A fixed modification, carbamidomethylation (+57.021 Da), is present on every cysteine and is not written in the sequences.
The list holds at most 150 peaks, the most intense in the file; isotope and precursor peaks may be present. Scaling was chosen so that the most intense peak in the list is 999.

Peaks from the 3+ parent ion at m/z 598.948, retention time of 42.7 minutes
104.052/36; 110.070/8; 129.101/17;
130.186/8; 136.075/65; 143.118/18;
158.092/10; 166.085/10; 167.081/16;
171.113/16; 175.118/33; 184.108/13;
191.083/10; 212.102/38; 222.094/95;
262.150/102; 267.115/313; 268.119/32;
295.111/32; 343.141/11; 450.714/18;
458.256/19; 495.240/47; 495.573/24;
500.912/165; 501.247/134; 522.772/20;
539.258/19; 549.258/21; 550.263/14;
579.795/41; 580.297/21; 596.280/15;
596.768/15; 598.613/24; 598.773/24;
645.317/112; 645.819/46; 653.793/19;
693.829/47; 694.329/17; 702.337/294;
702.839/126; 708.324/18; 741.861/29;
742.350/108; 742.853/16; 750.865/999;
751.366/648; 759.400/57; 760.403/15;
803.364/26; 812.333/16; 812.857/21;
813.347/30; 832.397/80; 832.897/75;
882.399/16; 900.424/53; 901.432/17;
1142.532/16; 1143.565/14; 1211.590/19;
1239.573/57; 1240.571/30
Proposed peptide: MYPNMNERPLSAESR
Confidence in the match: 0.99
PTMs: none
Chemical formula: C74H119N23O25S2
Cleavages seen: 11 of 14
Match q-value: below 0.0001
Observed mass: 1793.822 Da
Order not shown by the fragments: P9-L10, S11-E13
Annotation: 104.05: immonium M, 136.08: immonium Y, 158.09: y1-NH3, 175.12: y1, 184.11: internal PN-CO, 212.10: internal PN, 262.15: y2, 267.12: a2, 268.12: a2 isotope, 295.11: b2, 343.14: internal PNM, 458.26: y8++, 500.91: y13+++, 501.25: y13+++ isotope, 522.77: y9++, 549.26: y5, 550.26: y5 isotope, 579.80: y10++, 580.30: y10++ isotope, 645.32: y11++, 645.82: y11++ isotope, 702.34: y12++, 702.84: y12++ isotope, 741.86: y13-H2O++, 742.35: y13-NH3++, 742.85: y13-NH3++ isotope, 750.87: y13++, 751.37: y13++ isotope, 759.40: y7, 760.40: y7 isotope, 832.40: y14++, 832.90: y14++ isotope

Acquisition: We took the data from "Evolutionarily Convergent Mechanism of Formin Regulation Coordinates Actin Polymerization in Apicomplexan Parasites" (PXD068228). The sample was sourced from Toxoplasma gondii ME49. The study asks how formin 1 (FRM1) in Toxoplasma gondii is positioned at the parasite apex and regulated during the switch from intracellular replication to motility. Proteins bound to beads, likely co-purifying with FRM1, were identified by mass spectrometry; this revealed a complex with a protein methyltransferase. Sample conditions: strain: ME49; extract: in-gel tryptic digest. The proteins had been digested by trypsin. MS/MS acquired on Orbitrap Eclipse.